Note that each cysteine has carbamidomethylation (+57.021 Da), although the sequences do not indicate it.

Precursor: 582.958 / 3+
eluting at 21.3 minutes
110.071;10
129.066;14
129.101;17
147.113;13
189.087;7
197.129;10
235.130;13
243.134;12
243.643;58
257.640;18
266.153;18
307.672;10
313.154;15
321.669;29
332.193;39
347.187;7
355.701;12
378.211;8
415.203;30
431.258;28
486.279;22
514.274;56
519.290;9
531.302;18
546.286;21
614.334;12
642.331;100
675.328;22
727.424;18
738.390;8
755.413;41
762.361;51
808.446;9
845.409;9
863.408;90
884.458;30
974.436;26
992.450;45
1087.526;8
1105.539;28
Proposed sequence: SRGNVQLETSEDVGQK
ID confidence: very strong
Alternative assignments: nothing close
Chemical formula: C70H119N23O29 | Theoretical neutral mass: 1745.8544 Da | Intensity explained: 80% | Order taken from the database: S1-N4, G14-Q15
Peak identities:
  147.11 y_1
  332.19 y_3
  431.26 y_4
  546.29 y_5
  675.33 y_6
  762.36 y_7
  863.41 y_8
  992.45 y_9
  1105.54 y_10
  415.20 b_4
  514.27 b_5
  257.64 b_5 2+
  642.33 b_6
  321.67 b_6 2+
  755.41 b_7
  378.21 b_7 2+
  884.46 b_8
  129.10 y_1-H2O
  974.44 y_9-H2O
  1087.53 y_10-H2O
  313.15 b_6-NH3 2+
  738.39 b_7-NH3
  486.28 a_5
  614.33 a_6
  727.42 a_7
  189.09 internal TS
  243.13 internal LE

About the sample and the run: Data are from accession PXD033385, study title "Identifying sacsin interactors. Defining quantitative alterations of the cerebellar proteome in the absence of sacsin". Species in the dataset: Homo sapiens and Mus musculus. Conditions of this sample: strain: C57BL/6; material: cerebellum; genotype: wild type; extract: whole tissue lysate (8 M urea); method: Orbitrap Exploris 480. Digested with trypsin. The data were collected using HCD fragmentation.